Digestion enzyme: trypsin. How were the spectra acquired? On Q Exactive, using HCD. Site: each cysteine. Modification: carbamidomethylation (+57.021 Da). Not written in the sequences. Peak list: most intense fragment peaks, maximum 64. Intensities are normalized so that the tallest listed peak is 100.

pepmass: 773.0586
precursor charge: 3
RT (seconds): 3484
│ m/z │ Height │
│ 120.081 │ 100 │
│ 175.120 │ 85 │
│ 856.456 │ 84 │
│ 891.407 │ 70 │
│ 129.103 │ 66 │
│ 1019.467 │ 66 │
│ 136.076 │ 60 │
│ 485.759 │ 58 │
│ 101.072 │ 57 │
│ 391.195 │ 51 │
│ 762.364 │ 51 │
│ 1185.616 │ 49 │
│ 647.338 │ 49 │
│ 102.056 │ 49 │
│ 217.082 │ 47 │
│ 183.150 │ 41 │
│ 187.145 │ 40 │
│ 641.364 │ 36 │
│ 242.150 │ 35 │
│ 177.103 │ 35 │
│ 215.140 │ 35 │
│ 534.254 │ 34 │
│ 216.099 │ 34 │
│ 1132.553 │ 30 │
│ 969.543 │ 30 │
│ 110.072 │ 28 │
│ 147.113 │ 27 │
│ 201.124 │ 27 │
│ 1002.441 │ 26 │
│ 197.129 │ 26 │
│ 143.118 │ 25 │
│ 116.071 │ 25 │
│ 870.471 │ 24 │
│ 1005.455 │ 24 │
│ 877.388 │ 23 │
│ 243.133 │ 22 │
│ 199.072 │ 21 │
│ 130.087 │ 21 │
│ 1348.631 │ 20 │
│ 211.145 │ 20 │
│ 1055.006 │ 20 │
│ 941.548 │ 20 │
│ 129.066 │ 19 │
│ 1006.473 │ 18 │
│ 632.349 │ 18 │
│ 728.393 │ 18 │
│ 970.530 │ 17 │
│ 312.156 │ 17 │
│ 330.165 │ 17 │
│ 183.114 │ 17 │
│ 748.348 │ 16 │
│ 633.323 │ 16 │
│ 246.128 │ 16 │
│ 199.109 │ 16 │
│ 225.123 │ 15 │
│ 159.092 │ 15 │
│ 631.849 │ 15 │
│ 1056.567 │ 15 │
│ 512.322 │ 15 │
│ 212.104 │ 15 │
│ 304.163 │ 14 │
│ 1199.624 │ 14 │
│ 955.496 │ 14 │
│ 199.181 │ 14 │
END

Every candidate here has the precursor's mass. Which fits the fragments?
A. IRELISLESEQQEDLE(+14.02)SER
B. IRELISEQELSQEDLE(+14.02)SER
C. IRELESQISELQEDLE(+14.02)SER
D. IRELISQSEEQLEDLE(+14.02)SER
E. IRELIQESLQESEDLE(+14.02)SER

IRELESQISELQEDLE(+14.02)SER, listed as C. Counting the matched b and y ions gives 9 for A, 11 for B, 17 for C, 11 for D and 10 for E.

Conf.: 90%
Assigned peaks: y1 175.120 | b7 856.456 | y7 891.407 | y8 1019.467 | imm. Q 101.072 | y3 391.195 | y6 762.364 | b10 1185.616 | y5 647.338 | imm. E 102.056 | b5 641.364 | y4 534.254 | y9 1132.553 | b8 969.543 | y8-NH3 1002.441 | y11 1348.631 | a8 941.548 | b6 728.393 | internal LES-H2O 312.156 | internal LES 330.165 | b9 1056.567 | b4 512.322 | y2 304.163